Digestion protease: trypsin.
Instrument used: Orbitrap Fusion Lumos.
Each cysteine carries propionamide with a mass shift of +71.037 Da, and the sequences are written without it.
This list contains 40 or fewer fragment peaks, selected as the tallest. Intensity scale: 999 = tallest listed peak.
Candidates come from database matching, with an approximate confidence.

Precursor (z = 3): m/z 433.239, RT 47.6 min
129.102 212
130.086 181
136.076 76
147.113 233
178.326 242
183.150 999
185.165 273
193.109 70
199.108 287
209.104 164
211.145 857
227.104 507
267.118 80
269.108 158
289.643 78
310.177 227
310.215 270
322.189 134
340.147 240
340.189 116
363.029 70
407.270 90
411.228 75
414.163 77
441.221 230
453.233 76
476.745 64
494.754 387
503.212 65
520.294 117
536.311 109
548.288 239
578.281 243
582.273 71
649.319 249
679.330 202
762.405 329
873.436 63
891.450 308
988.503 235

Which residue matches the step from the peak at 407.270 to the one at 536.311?
The separation is 129.041, consistent with glutamate (E) at residue mass 129.043.

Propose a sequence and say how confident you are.
1. PLVPEIAHMYK 99%

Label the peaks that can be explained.
m/z 129.10: y_1-H2O
m/z 130.09: y_1-NH3
m/z 136.08: immonium Y
m/z 147.11: y_1
m/z 183.15: a_2
m/z 199.11: int(PE-CO)
m/z 209.10: int(AH)
m/z 211.15: b_2
m/z 227.10: int(PE)
m/z 269.11: int(HM)
m/z 289.64: y_4²⁺
m/z 310.18: y_2
m/z 310.22: b_3
m/z 322.19: int(IAH)
m/z 340.15: int(AHM)
m/z 340.19: int(PEI)
m/z 407.27: b_4
m/z 411.23: int(PEIA)
m/z 441.22: y_3
m/z 453.23: int(IAHM)
m/z 494.75: y_8²⁺
m/z 503.21: int(AHMY)
m/z 536.31: b_5
m/z 548.29: int(PEIAH)
m/z 578.28: y_4
m/z 649.32: y_5
m/z 679.33: int(PEIAHM)
m/z 762.41: y_6
m/z 873.44: y_7-H2O
m/z 891.45: y_7
m/z 988.50: y_8